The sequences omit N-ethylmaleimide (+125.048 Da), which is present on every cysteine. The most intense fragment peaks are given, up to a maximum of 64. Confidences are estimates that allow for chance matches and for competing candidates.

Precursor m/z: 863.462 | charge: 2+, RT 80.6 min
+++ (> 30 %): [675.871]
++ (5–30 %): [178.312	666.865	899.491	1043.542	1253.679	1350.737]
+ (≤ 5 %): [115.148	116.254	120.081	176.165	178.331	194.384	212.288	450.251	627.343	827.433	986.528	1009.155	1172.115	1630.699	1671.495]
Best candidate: FDLPPLGSPPLSAASTR
Probability: 0.90
Other contenders: none
Elemental formula: C78H124N20O24
Monoisotopic mass: 1724.9097 Da
Share of listed intensity explained: 84%
Bonds covered: 5 of 16
Labelled peaks: y9 (899.491), y9^2 (450.251), y10 (986.528), y11 (1043.542), y13 (1253.679), y13^2 (627.343), y14 (1350.737), y14^2 (675.871), b8 (827.433), y14-H2O^2 (666.865), F immonium (120.081)

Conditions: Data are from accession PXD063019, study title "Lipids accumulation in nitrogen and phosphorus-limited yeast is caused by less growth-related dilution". Organisms in this study: Yarrowia lipolytica and Rhodotorula toruloides. Peptides were generated by digestion with trypsin. Ions fragmented via HCD.